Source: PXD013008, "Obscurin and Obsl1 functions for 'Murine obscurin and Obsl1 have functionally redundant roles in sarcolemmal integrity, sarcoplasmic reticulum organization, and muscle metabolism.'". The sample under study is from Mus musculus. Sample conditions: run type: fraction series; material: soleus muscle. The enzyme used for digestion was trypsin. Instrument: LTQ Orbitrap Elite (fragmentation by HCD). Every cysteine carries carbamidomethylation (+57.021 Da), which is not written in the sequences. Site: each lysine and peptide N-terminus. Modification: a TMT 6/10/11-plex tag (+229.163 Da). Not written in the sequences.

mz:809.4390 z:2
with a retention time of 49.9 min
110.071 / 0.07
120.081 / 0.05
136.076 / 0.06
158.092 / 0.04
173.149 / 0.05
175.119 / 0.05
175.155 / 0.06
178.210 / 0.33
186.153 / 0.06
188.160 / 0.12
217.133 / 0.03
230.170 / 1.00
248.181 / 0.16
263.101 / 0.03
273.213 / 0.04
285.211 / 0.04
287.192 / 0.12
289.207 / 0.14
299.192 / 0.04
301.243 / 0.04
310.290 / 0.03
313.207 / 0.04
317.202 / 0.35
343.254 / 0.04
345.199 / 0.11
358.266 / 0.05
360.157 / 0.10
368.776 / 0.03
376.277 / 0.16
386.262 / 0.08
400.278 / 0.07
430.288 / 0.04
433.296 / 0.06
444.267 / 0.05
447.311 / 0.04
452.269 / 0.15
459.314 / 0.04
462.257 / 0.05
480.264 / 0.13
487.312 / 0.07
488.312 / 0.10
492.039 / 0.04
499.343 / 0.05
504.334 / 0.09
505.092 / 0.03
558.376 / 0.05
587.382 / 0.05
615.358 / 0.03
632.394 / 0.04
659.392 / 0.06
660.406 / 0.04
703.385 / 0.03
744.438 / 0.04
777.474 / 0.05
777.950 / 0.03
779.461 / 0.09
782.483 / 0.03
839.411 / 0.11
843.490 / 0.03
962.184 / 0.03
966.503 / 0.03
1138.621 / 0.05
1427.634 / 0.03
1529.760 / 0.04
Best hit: SYPFDFQGAK
Confidence: very strong
PTMs: only the fixed ones
Molecular formula: C71[13C]8H114N14[15N]2O20
Theoretical neutral mass: 1616.8604 Da
Error: +1.9 ppm
Bonds covered: 7 of 9
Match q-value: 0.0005
Protein: Ectonucleoside triphosphate diphosphohydrolase 1 (Entpd1, P55772)
Location: 158-167
What each peak is: {"230.170": "whole tag", "317.202": "b1", "376.277": "y1", "452.269": "a2", "289.207": "a1", "480.264": "b2", "839.411": "b5", "360.157": "int. PFD", "779.461": "y5", "504.334": "y3", "487.312": "y3-NH3", "136.076": "imm(Y)", "1138.621": "y8", "462.257": "b2-H2O", "358.266": "y1-H2O", "120.081": "imm(F)", "447.311": "y2", "430.288": "y2-NH3", "632.394": "y4", "615.358": "y4-NH3"}